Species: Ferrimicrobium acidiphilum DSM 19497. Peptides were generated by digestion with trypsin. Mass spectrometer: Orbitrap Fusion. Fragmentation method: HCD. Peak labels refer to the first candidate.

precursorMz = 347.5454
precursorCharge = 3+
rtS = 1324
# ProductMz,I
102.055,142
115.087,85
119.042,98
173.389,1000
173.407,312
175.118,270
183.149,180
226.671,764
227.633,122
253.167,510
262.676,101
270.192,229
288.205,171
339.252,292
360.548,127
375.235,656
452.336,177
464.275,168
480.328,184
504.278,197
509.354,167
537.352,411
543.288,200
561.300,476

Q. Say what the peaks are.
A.
immonium E	102.055
y1	175.118
b2-NH3	253.167
b2	270.192
y2	288.205
a3	339.252
y3	375.235
a4	452.336
y8^2+	464.275
b4	480.328
y4	504.278
a5	509.354
b5	537.352
y5-H2O	543.288
y5	561.300

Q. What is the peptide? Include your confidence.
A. LRPIGESLR - 99%